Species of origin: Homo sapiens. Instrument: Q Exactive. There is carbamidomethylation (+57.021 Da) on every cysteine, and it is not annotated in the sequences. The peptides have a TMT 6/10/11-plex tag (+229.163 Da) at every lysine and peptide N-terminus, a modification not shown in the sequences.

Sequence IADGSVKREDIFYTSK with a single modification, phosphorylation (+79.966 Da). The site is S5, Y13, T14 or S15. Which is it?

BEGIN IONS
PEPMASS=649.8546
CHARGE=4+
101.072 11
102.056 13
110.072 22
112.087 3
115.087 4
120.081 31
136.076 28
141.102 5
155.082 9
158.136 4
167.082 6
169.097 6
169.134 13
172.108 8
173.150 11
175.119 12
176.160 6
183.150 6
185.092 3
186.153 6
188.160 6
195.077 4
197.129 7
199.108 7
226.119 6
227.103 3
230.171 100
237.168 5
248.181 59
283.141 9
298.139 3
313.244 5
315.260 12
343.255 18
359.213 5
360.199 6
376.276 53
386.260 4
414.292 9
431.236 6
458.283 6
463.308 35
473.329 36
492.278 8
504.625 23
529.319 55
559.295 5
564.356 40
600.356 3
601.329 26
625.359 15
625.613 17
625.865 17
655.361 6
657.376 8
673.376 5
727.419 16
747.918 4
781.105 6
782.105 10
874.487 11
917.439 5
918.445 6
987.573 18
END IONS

The signal assigned to y4 at 727.419, y5 at 874.487 and y6 at 987.573 is compatible with S5 and not with Y13. y3 at 564.356, y4 at 727.419 and y6 at 987.573 can be explained by S5 but not by T14. When tested against y2 at 463.308, y3 at 564.356 and y6 at 987.573, the placement at S5 holds and the placement at S15 does not. The site is S5: IADGS(ph)VKREDIFYTSK.

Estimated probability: 0.99
Peak assignments:
ion	m/z
E immonium	102.056
R-NH3 immonium	112.087
F immonium	120.081
Y immonium	136.076
whole tag	230.171
a1	315.260
b1	343.255
y1	376.276
b2	414.292
y2	463.308
b3	529.319
y3	564.356
p-H3PO4++++	625.359
p-H3PO4++++ isotope	625.613
p-H3PO4++++ 2nd isotope	625.865
b5-H3PO4	655.361
y4	727.419
y5	874.487
y6	987.573